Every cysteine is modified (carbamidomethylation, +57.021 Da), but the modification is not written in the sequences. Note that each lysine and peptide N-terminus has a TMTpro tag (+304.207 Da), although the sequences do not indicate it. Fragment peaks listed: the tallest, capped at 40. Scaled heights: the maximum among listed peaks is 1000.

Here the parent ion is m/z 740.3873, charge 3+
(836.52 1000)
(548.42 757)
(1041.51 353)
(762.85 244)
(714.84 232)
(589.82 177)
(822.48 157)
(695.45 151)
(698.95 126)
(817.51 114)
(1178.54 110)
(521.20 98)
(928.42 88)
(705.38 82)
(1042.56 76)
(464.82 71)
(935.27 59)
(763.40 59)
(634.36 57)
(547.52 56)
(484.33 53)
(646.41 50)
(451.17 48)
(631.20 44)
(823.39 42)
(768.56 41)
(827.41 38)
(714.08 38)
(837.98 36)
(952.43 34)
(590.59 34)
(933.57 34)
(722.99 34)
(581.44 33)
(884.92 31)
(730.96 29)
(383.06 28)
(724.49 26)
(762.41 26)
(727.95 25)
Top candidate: CHYYLPEEQFPK
Confidence: 0.99
Modifications: only the fixed ones
Matched intensity: 74%
Backbone bonds with an ion: 8 of 11
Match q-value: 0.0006
Protein: Sodium/potassium-transporting ATPase subunit alpha-3 (Atp1a3, Q6PIC6)
Location: 546-557
Organism: Mus musculus
Precursor neutral mass: 2218.140 Da
Peak identities: y1+ 451.17; y2+ 548.42; y3+ 695.45; y5+ 952.43; y7+ 1178.54; y7++ 589.82; y8++ 646.41; y9++ 727.95; b4+ 928.42; b4++ 464.82; b5+ 1041.51; b5++ 521.20; b7++ 634.36; b8++ 698.95; b9++ 762.85; b10++ 836.52; b11++ 884.92; b10-H2O++ 827.41; b5+ M+1 1042.56

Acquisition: organism=Mus musculus. Digestion was done with trypsin. Note that the data were acquired on Orbitrap Eclipse with CID fragmentation. MS2 resolution: low (0.5 m/z tolerance).